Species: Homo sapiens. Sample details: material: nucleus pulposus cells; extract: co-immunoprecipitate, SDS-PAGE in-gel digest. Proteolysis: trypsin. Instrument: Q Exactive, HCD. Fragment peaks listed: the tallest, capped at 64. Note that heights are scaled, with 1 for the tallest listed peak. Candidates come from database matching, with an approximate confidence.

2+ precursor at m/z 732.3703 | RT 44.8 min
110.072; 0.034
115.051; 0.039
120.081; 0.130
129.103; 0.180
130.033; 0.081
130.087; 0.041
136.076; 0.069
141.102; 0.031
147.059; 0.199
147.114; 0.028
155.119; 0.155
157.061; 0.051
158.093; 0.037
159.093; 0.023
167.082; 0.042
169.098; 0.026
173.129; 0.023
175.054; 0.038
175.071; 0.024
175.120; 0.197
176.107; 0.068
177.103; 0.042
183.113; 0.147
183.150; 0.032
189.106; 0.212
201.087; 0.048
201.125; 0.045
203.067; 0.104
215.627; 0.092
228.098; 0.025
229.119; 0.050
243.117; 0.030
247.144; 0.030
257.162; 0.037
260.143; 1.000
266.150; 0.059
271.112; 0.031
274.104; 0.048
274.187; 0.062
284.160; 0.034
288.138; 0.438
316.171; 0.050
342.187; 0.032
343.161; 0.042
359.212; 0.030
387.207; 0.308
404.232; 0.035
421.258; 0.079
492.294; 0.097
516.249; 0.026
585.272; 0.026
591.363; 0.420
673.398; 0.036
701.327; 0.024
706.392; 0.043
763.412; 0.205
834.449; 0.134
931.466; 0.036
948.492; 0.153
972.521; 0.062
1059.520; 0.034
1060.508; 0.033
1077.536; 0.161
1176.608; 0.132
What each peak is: 175.120 -> y1 +R | 274.187 -> y2 +V | 421.258 -> y3 +F | 492.294 -> y4 +A | 591.363 -> y5 +V | 706.392 -> y6 +D | 763.412 -> y7 +G | 834.449 -> y8 +A | 948.492 -> y9 +N | 1077.536 -> y10 +E | 1176.608 -> y11 +V | 288.138 -> b2 +C(+71.04)L | 387.207 -> b3 +V | 516.249 -> b4 +E | 701.327 -> b6 +NA | 158.093 -> y1-NH3 | 257.162 -> y2-NH3 | 404.232 -> y3-NH3 | 931.466 -> y9-NH3 | 1059.520 -> y10-H2O | 1060.508 -> y10-NH3 | 147.059 -> a1 | 260.143 -> a2 | 359.212 -> a3 | 201.125 -> VE-CO internal | 229.119 -> VE internal | 247.144 -> FV internal | 343.161 -> VEN internal | 120.081 -> Imm-F
Match: C(+71.04)LVENAGDVAFVR (moderate, 75%); or something unlisted (very weak, 25%)
Measured neutral mass: 1462.726 Da